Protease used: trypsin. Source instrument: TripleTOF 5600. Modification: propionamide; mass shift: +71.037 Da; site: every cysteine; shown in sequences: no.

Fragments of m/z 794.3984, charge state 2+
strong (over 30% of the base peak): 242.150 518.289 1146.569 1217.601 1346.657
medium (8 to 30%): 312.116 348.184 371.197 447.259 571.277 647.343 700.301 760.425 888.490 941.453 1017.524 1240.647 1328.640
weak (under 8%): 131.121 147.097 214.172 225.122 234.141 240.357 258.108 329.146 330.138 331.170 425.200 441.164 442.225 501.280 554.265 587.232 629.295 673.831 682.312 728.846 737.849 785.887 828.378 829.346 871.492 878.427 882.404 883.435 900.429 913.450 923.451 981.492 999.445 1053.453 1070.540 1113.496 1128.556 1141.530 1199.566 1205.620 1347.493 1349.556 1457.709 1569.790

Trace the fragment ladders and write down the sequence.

Precursor at m/z 794.3984 and 2+, hence neutral mass 1586.782 Da.

y ions, from the C-terminus, starting at water plus a proton (19.018):
y2 234.141: +215.123 = a gap that may be K + S (this step gives no order)
y3 348.184: +114.043 = N
y4 447.259: +99.075 = V
y5 518.289: +71.030 = A
y6 647.343: +129.054 = E
y7 760.425: +113.082 = L/I
y8 888.490: +128.065 = Q
y9 1017.524: +129.034 = E
y10 1146.569: +129.045 = E
y11 1217.601: +71.032 = A
y12 1346.657: +129.056 = E
Remaining mass between the last y ion and MH+: 241.13 = a gap that may be L/I + Q (this step gives no order)

Starting from a proton (1.007), the b series reads from the N-terminus:
b2 242.150: +241.143 = a gap that may be L/I + Q (this step gives no order)
b3 371.197: +129.047 = E
b4 442.225: +71.028 = A
b5 571.277: +129.052 = E
b6 700.301: +129.024 = E
b7 828.378: +128.077 = Q
b8 941.453: +113.075 = L/I
b10 1141.530: +200.077 = a gap that may be A + E (this step gives no order)

So far the sequence reads [241.143]EAEEQLEAVN[215.123], with masses in place of the unread parts. Each L may be isoleucine.

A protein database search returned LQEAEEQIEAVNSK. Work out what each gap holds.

LQ weighs 241.143, for the gap of 241.143.
SK weighs 215.127, for the gap of 215.123.
Total: 1586.779 Da calculated, 1586.782 Da from the precursor.

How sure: confident, 99%
Assignments: 1346.657 -> y12, 1217.601 -> y11, 1146.569 -> y10, 242.150 -> b2, 518.289 -> y5, 1017.524 -> y9, 647.343 -> y6, 888.490 -> y8, 348.184 -> y3, 760.425 -> y7, 371.197 -> b3, 941.453 -> b8, 700.301 -> b6, 447.259 -> y4, 1328.640 -> y12-H2O, 571.277 -> b5, 785.887 -> precursor-NH3²⁺, 442.225 -> b4, 828.378 -> b7, 682.312 -> b6-H2O, 1128.556 -> y10-H2O, 234.141 -> y2, 728.846 -> y13-H2O²⁺, 258.108 -> QE internal, 225.122 -> b2-NH3, 737.849 -> y13²⁺, 425.200 -> b4-NH3, 329.146 -> QEA internal, 673.831 -> y12²⁺, 1141.530 -> b10, 1053.453 -> b9-NH3, 923.451 -> b8-H2O